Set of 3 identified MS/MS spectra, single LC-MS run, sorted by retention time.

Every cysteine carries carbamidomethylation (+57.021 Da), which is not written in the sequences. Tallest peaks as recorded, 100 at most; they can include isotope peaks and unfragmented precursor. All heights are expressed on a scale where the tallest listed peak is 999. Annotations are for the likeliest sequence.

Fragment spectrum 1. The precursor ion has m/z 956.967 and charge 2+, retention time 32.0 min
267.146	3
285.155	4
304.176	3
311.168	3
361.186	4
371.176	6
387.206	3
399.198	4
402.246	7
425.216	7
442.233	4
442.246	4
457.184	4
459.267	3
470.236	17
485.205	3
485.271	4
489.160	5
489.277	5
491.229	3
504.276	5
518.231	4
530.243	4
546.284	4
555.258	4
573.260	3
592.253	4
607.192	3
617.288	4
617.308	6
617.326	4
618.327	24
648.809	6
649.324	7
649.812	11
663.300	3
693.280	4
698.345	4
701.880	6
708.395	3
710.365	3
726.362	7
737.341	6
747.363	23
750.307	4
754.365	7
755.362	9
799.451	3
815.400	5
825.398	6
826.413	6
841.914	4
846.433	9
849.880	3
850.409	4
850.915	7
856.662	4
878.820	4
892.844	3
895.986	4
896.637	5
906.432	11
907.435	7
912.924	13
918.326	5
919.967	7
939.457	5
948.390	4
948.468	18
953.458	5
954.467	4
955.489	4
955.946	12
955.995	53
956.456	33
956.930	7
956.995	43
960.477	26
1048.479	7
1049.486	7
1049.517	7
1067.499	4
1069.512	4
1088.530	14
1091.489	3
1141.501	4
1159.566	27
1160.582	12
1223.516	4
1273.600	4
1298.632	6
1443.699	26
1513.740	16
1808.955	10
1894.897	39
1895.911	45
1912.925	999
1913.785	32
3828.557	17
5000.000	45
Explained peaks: 402.25 y3, 489.28 y4, 618.33 y5, 747.36 y6, 846.43 y7, 960.48 y8, 1088.53 y9, 1159.57 y10, 648.81 y11++, 1443.70 y12, 850.41 y15++, 285.16 b3, 399.20 b4, 470.24 b5, 617.31 b6, 754.37 b7, 825.40 b8, 953.46 b9, 1067.50 b10, 267.15 b3-H2O, 737.34 b7-NH3, 1049.49 b10-H2O, 1912.93 precursor, 850.92 y15++ 13C, 954.47 b9 13C
Match: VNANAFHAQNVEESVQR
How sure: highly likely
Other candidates: none close

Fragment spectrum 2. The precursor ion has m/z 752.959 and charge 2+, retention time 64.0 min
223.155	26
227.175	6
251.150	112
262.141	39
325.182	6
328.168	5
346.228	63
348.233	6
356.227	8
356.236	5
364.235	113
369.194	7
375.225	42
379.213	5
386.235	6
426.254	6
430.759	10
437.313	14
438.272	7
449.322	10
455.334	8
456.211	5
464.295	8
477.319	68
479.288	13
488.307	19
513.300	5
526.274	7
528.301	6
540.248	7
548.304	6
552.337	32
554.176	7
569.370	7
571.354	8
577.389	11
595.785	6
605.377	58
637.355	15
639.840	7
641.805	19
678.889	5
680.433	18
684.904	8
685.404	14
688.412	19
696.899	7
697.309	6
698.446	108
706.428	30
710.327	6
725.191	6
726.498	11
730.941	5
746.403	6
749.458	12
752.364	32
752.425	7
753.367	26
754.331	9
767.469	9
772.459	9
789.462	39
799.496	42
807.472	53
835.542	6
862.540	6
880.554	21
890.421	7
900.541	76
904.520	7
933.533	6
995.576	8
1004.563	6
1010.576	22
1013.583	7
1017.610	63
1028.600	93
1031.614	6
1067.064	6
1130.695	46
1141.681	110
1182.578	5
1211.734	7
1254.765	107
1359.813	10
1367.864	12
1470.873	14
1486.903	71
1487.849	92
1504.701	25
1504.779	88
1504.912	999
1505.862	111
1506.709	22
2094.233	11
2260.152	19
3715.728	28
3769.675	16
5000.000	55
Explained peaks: 262.14 y2, 375.23 y3, 488.31 y4, 698.45 y6, 799.50 y7, 900.54 y8, 1028.60 y9, 1141.68 y10, 1254.77 y11, 1367.86 y12, 251.15 b2, 364.24 b3, 477.32 b4, 605.38 b5, 706.43 b6, 807.47 b7, 904.52 b8, 1017.61 b9, 1130.70 b10, 680.43 y6-H2O, 346.23 b3-H2O, 688.41 b6-H2O, 789.46 b7-H2O, 223.16 a2, 449.32 a4, 1504.91 precursor, 227.18 LL internal, 437.31 PLLL internal, 552.34 PLLLD internal
Match: HLLIQTTPLLLDK
How sure: almost certain
Other candidates: none close

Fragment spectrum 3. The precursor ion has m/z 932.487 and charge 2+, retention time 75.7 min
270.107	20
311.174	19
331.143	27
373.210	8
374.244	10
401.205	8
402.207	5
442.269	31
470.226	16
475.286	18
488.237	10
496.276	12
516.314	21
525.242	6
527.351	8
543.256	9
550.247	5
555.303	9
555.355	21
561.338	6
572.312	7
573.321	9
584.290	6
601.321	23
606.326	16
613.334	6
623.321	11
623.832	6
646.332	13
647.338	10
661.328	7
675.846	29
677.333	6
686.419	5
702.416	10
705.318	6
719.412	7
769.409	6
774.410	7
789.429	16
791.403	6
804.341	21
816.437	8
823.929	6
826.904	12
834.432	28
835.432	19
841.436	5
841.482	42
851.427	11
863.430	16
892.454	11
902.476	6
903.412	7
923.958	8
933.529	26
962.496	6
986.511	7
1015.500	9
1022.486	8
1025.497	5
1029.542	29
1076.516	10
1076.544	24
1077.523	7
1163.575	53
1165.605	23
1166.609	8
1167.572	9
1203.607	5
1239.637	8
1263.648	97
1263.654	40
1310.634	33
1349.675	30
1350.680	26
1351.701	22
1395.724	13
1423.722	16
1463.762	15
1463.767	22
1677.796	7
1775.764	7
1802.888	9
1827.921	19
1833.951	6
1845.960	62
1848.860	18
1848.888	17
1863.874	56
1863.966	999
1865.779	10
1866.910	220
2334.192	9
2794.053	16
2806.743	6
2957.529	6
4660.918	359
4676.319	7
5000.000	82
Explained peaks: 516.31 y4, 841.48 y7, 1029.54 y9, 1263.65 y11, 675.85 y12++, 1463.77 y13, 401.21 b4, 601.32 b6, 892.45 b9, 613.33 y5-H2O, 623.32 y11-H2O++, 270.11 b3-H2O, 496.28 b5-H2O, 373.21 a4, 573.32 a6, 1863.97 precursor
Match: GTEILSPHGMPLDLLDR
How sure: highly likely
Other candidates: none close

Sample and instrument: Material from Adineta vaga was analysed. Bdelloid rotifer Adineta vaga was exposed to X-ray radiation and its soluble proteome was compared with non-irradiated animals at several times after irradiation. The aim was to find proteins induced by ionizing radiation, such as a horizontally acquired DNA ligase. Experimental condition: material: whole animal soluble protein extract. Proteins were cut into peptides with trypsin. The instrument used was timsTOF Pro.